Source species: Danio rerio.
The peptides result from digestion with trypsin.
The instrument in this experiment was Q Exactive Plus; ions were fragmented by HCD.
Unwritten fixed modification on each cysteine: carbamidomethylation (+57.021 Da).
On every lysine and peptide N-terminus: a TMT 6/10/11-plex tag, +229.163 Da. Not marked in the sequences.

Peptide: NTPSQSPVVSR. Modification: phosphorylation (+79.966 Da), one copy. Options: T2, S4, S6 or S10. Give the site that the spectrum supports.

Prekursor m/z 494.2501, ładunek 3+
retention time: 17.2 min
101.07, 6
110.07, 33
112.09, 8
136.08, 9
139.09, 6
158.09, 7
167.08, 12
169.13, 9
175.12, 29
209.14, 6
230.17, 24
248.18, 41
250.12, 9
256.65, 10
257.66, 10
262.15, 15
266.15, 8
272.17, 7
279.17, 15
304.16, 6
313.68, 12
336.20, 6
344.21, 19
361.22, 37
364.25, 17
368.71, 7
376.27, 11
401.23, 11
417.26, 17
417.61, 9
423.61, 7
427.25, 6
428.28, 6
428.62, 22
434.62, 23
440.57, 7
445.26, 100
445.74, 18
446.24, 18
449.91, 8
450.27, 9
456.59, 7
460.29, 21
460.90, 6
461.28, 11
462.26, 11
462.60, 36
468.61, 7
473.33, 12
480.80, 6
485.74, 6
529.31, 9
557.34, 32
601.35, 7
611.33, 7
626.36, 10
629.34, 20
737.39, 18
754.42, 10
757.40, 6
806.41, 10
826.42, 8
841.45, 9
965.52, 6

The modification must be on S6, not on S4, to fit b4 at 629.34 and b5 at 757.40. ion(s): b2 at 445.26, b4 at 629.34 and b5 at 757.40 | fits: S6 | does not fit: T2. Ion evidence (y3 at 361.22, y4 at 460.29 and y5 at 557.34) fits S6, not S10. The site is S6, that is, NTPSQS[+79.9663]PVVSR.

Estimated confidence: 0.99
Peak identities:
| m/z | ion |
|---|---|
| 445.26 | b2 |
| 361.22 | y3 |
| 557.34 | y5 |
| 175.12 | y1 |
| 230.17 | whole tag |
| 460.29 | y4 |
| 629.34 | b4 |
| 344.21 | b1 |
| 417.26 | a2 |
| 262.15 | y2 |
| 279.17 | y5^2+ |
| 313.68 | y6-H3PO4^2+ |
| 626.36 | y6-H3PO4 |
| 754.42 | y7-H3PO4 |
| 841.45 | y8-H3PO4 |
| 112.09 | R-NH3 immonium |
| 826.42 | b6-H3PO4 |
| 611.33 | b4-H2O |
| 158.09 | y1-NH3 |
| 601.35 | a4 |
| 101.07 | Q immonium |
| 757.40 | b5 |
| 427.25 | b2-H2O |